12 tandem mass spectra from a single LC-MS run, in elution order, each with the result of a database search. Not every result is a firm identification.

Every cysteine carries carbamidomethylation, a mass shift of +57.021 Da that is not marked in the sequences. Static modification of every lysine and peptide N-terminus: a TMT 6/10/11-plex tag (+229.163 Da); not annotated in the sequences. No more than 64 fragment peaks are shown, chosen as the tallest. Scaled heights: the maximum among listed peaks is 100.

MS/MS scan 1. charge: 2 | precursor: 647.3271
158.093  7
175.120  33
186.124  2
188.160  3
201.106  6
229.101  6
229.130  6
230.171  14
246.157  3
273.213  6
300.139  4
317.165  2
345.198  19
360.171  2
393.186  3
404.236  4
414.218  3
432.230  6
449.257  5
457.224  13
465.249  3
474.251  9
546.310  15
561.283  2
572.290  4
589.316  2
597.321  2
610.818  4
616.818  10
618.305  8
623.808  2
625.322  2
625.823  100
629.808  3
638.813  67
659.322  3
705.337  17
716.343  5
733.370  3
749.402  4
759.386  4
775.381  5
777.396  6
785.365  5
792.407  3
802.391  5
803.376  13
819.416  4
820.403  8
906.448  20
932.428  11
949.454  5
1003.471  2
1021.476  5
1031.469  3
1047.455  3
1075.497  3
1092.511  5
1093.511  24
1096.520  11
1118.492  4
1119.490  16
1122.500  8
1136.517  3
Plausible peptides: {"DSR[Deamidated]SGSPMAR": "80%"}
Matched peaks:
y1	175.120
y2	246.157
y4	474.251
y5	561.283
y6	618.305
y7	705.337
y9	949.454
b1	345.198
b2	432.230
b3	589.316
b5	733.370
b6	820.403
y1-17	158.093
y2-17	229.130
y3-17	360.171
y4-17	457.224
y9-17	932.428
b2-18	414.218
b3-17	572.290
b4-17	659.322
b5-17	716.343
b6-18	802.391
b6-17	803.376
b8-17	1031.469
a2	404.236
a6	792.407
p-17(2+)	638.813
int(PM-28)	201.106
int(PM)	229.101
int(PMA)	300.139
cleaved tag	230.171

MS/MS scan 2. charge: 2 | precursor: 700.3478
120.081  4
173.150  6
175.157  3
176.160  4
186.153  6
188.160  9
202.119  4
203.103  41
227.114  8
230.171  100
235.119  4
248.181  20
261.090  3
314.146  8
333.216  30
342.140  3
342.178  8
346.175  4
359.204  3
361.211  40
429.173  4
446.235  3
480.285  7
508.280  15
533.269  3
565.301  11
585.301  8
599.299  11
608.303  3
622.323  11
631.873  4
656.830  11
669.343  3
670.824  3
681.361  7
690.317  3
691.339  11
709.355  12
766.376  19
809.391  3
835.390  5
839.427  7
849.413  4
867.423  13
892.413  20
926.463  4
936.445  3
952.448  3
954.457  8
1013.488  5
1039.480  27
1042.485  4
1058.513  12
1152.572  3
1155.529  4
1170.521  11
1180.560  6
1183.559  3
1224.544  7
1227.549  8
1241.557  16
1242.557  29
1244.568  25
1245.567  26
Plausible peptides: {"MFGGSGTSSRPS": "99%"}
Precursor mass error: +3.3 ppm | Intensity explained: 62% | Cleavages seen: 10 of 11 | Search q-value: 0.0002 | From protein: Vimentin (Vim, P20152) | Organism: Mus musculus | Termini: one end was not made by the enzyme
Matched peaks:
y2	203.103
y3	359.204
y4	446.235
y5	533.269
y7	691.339
y7(2+)	346.175
y9	835.390
y10	892.413
y11	1039.480
b1	361.211
b2	508.280
b3	565.301
b4	622.323
b5	709.355
b6	766.376
b7	867.423
b8	954.457
b10(2+)	599.299
y3-17	342.178
b7-18	849.413
b8-18	936.445
b10-17	1180.560
a1	333.216
a2	480.285
a5	681.361
a7	839.427
a8	926.463
imm. F	120.081
cleaved tag	230.171

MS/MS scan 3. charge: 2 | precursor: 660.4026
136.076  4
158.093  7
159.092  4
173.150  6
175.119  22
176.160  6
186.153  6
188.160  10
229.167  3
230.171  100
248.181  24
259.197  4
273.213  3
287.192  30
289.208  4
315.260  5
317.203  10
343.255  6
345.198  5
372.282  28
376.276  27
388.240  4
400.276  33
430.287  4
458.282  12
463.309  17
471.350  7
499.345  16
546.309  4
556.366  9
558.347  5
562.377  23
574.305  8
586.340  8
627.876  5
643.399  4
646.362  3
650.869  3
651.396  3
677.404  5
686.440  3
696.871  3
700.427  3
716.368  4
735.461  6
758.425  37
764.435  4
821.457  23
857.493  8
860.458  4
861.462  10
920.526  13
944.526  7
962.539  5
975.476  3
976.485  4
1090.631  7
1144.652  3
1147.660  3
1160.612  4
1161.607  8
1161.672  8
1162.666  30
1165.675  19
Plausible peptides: {"GIVGSDVSK": "99%"}
Precursor mass error: +3.4 ppm | Intensity explained: 56% | Cleavages seen: 8 of 8 | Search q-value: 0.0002 | From protein: Sodium/potassium-transporting ATPase subunit alpha-1 (Atp1a1, Q8VDN2) | Organism: Mus musculus | Termini: one end was not made by the enzyme
Matched peaks:
y1	376.276
y2	463.309
y3	562.377
y4	677.404
y5	764.435
y6	821.457
y7	920.526
b1	287.192
b2	400.276
b3	499.345
b4	556.366
b5	643.399
b6	758.425
b7	857.493
b8	944.526
a1	259.197
a2	372.282
a3	471.350
p-18(2+)	651.396
cleaved tag	230.171

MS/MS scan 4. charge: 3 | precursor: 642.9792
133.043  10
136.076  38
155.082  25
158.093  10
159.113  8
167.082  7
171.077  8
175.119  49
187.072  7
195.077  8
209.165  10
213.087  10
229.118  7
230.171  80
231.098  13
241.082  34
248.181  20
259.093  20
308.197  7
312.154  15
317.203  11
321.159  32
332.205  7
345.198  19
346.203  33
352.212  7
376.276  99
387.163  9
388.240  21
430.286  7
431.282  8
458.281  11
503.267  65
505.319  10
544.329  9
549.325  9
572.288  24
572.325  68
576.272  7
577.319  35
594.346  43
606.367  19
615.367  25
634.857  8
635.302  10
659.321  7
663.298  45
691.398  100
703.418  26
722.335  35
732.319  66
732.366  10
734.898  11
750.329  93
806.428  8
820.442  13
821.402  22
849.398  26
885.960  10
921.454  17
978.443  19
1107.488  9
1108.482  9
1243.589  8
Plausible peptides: {"SADCSVEEEPW[Dioxidation]K": "90%"}
Precursor mass error: +3.9 ppm | Intensity explained: 61% | Cleavages seen: 11 of 11 | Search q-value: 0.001 | From protein: Excitatory amino acid transporter 2 (Slc1a2, P43006) | Organism: Mus musculus
Matched peaks:
y1	376.276
y2	594.346
y3	691.398
y3(2+)	346.203
y4	820.442
b1	317.203
b2	388.240
b3	503.267
b4	663.298
b5	750.329
b6	849.398
b7	978.443
b8	1107.488
y2-17	577.319
b5-18	732.319
a4	635.302
a5	722.335
a6	821.402
int(AD)	187.072
int(VE)	229.118
int(EE-28)	231.098
int(EE-18)	241.082
int(EE)	259.093
imm. C(cam)	133.043
cleaved tag	230.171
b8 isotope	1108.482

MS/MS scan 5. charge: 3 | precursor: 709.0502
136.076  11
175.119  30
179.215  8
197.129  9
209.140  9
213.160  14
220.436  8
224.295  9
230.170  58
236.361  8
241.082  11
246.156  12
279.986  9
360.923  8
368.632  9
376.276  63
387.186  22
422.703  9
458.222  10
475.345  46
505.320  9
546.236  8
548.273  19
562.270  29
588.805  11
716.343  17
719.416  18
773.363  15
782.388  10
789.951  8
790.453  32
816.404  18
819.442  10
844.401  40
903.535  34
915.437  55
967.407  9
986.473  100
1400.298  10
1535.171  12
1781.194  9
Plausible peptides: {"NEQN[Deamidated]GAAAHVIAEDVK": "85%", "N[Deamidated]EQNGAAAHVIAEDVK": "10%"}
Too few site-determining ions to place the modification firmly.
Precursor mass error: +3.3 ppm | Intensity explained: 64% | Cleavages seen: 11 of 15 | From protein: DNA-directed RNA polymerase II subunit RPB1 (Polr2a, P08775) | Organism: Mus musculus
Matched peaks under the best match:
y1	376.276
y2	475.345
y4	719.416
y5	790.453
y6	903.535
b4	716.343
b5	773.363
b6	844.401
b7	915.437
b8	986.473
b9(2+)	562.270
a6	816.404
int(VI)	213.160
cleaved tag	230.170

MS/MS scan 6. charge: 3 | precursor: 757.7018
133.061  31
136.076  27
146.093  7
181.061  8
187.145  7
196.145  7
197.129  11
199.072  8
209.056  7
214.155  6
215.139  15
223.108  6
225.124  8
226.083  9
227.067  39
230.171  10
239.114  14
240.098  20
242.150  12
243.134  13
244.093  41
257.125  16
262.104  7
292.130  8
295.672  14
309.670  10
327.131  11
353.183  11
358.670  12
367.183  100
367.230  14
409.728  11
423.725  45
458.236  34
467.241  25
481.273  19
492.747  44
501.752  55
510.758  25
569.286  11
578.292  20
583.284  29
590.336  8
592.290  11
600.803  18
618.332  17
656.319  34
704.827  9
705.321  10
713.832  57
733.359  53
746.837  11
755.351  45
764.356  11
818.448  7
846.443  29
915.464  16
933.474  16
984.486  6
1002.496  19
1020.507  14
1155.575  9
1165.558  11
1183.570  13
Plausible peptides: {"HNHDLSSYQDTIQQLEN": "99%"}
Precursor mass error: +3.0 ppm | Intensity explained: 77% | Cleavages seen: 13 of 16 | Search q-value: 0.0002 | From protein: Neurofilament medium polypeptide (Nefm, P08553) | Organism: Mus musculus | Termini: one end was not made by the enzyme
Matched peaks:
y1	133.061
y2	262.104
b1	367.230
b2	481.273
b3	618.332
b3(2+)	309.670
b4	733.359
b4(2+)	367.183
b5	846.443
b5(2+)	423.725
b6	933.474
b6(2+)	467.241
b7	1020.507
b7(2+)	510.758
b8	1183.570
b8(2+)	592.290
b9(2+)	656.319
b10(2+)	713.832
b11(2+)	764.356
y2-18	244.093
b4-17(2+)	358.670
b6-18	915.464
b6-18(2+)	458.236
b7-18	1002.496
b7-18(2+)	501.752
b8-18	1165.558
b8-18(2+)	583.284
b10-18(2+)	704.827
b10-17(2+)	705.321
b11-18(2+)	755.351
a3	590.336
a5	818.448
a8	1155.575
int(TI-28)	187.145
int(TI-18)	197.129
int(IQ-28)	214.155
int(TI)	215.139
int(LE-18)	225.124
int(IQ)	242.150
int(LE)	243.134
int(QQ)	257.125
int(YQ)	292.130
imm. Y	136.076
cleaved tag	230.171

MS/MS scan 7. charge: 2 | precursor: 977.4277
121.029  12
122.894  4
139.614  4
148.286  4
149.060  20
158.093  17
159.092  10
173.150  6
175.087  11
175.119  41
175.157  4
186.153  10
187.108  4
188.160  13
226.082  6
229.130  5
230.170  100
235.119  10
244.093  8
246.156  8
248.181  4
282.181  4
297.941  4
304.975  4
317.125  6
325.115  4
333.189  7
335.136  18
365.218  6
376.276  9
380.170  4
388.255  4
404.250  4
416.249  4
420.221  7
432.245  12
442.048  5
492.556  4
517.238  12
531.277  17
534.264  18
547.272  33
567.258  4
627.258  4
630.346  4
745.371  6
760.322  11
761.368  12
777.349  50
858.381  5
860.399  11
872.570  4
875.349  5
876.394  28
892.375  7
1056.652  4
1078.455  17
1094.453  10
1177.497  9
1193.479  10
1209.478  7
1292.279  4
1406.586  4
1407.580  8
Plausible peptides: {"W[Oxidation]DVDDWDNENSSAR": "70%"}
Matched peaks:
y1	175.119
y2	246.156
y3	333.189
y4	420.221
y5	534.264
y7	777.349
y8	892.375
y9	1078.455
y10	1193.479
y12	1407.580
b1	432.245
b2	547.272
b4	761.368
b5	876.394
b7	1177.497
y1-17	158.093
y2-17	229.130
y5-17	517.238
y7-17	760.322
y7-18(2+)	380.170
y8-17	875.349
b5-18	858.381
a1	404.250
int(NE-18)	226.082
int(NE)	244.093
imm. W	159.092
cleaved tag	230.170

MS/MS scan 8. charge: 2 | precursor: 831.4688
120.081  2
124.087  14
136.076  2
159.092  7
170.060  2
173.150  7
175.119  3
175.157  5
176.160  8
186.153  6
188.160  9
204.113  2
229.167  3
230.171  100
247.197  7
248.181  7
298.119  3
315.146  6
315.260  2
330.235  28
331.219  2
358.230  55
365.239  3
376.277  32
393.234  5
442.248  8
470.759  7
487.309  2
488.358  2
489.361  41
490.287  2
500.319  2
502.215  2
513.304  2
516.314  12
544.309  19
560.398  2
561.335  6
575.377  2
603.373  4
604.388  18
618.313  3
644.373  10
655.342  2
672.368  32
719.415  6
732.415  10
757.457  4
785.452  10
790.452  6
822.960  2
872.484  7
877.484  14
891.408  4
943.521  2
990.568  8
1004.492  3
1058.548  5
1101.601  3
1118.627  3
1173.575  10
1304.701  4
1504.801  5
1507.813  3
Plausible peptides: {"QWQLSADDLK": "99%"}
Precursor mass error: +2.4 ppm | Intensity explained: 73% | Cleavages seen: 9 of 9 | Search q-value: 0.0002 | From protein: 2',3'-cyclic-nucleotide 3'-phosphodiesterase (Cnp, P16330) | Organism: Mus musculus | Termini: one end was not made by the enzyme
Matched peaks:
y1	376.277
y2	489.361
y3	604.388
y4	719.415
y5	790.452
y6	877.484
y7	990.568
y8	1118.627
y9	1304.701
b1	358.230
b2	544.309
b3	672.368
b4	785.452
b5	872.484
b6	943.521
b7	1058.548
b8	1173.575
y8-17	1101.601
b3-17	655.342
a1	330.235
a2	516.314
a3	644.373
a4	757.457
p-17(2+)	822.960
int(WQ)	315.146
imm. W	159.092
cleaved tag	230.171

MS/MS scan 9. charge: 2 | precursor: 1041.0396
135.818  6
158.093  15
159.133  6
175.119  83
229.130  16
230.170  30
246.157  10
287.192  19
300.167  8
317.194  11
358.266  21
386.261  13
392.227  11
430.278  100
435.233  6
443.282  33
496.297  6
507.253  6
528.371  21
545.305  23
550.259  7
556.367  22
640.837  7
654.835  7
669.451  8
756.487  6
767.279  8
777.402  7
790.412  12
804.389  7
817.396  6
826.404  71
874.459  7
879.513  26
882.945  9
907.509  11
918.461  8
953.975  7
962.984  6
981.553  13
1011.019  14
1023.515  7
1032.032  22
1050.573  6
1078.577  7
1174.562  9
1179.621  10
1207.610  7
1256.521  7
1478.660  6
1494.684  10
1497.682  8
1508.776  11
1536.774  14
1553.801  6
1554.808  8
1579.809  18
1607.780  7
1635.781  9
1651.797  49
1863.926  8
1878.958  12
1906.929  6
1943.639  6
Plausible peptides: {"GVGIISEGNETVEDIAAR and a sodium ion in place of a proton (+21.982 Da), position not fixed by the fragments": "90%"}
Matched peaks:
y1	175.119
y2	246.157
y3	317.194
y4	430.278
y5	545.305
y8	874.459
y11	1174.562
b1	287.192
b2	386.261
b3	443.282
b4	556.367
b5	669.451
b6	756.487
b7	907.509
b9	1078.577
b10	1207.610
b13	1536.774
b14	1651.797
y1-17	158.093
y2-17	229.130
y3-17	300.167
a2	358.266
a4	528.371
a7	879.513
a9	1050.573
a10	1179.621
a13	1508.776
p-18(2+)	1032.032
cleaved tag	230.170

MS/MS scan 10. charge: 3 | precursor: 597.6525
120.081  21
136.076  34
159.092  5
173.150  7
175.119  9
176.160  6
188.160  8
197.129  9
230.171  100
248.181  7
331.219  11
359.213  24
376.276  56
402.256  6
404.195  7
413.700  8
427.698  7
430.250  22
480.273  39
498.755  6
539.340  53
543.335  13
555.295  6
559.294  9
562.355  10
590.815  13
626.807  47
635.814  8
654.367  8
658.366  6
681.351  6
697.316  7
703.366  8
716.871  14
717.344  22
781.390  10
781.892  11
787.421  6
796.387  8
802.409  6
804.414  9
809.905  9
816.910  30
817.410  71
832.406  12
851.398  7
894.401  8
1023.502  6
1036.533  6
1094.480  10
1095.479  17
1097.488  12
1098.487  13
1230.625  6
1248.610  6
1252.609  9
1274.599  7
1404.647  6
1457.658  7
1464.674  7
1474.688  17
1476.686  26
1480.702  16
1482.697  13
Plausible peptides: none found

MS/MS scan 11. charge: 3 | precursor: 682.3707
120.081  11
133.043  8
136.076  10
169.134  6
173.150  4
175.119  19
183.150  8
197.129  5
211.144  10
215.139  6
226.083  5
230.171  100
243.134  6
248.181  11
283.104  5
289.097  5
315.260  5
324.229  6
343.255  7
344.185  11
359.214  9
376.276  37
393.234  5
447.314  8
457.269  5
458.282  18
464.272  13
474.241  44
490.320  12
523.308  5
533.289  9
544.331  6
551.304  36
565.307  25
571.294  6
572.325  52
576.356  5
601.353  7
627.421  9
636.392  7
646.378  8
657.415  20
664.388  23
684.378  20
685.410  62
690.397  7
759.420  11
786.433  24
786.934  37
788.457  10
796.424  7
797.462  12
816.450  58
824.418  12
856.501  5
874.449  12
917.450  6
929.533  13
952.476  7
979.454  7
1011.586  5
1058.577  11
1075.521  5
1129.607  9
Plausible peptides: {"LDNLMLELDGTE[Dehydrated]NK": "40%", "LDNLMLELDGT[Dehydrated]ENK": "30%", "LDNLMLELD[Dehydrated]GTENK": "15%"}
Too few site-determining ions to place the modification firmly.
From protein: Gamma-enolase (Eno2, P17183) | Organism: Mus musculus
Matched peaks under the best match:
y1	376.276
y2	490.320
y3	601.353
y5	759.420
y6	874.449
b1	343.255
b2	458.282
b3	572.325
b4	685.410
b5	816.450
b6	929.533
b7	1058.577
a1	315.260
a3	544.331
a4	657.415
a5	788.457
cleaved tag	230.171

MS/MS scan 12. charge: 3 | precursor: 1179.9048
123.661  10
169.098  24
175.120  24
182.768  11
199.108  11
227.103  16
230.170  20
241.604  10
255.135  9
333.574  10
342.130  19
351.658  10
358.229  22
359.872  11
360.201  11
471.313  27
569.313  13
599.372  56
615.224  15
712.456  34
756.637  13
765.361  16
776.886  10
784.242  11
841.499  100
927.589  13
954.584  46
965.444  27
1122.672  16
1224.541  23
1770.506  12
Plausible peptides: {"QLQLELPAVTPEDDGEYWCVAENQYGQR": "90%"}
Precursor mass error: +5.8 ppm | Intensity explained: 76% | Cleavages seen: 12 of 27 | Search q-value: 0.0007 | From protein: Myelin-associated glycoprotein (Mag, P20917) | Organism: Mus musculus | Termini: one end was not made by the enzyme
Matched peaks:
y1	175.120
y3	360.201
y6	765.361
y8	965.444
y10	1224.541
b1	358.229
b2	471.313
b3	599.372
b4	712.456
b5	841.499
b6	954.584
b8	1122.672
int(PA)	169.098
int(TP)	199.108
int(PE)	227.103
int(PED)	342.130
cleaved tag	230.170

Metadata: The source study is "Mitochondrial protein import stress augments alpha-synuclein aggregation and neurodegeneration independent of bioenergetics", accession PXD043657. The analysed material came from Mus musculus. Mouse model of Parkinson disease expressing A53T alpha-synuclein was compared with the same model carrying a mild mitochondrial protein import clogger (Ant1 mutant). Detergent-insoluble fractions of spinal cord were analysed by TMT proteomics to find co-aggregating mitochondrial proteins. The protein sample was treated with trypsin for digestion. The instrument in this experiment was Orbitrap Fusion Lumos.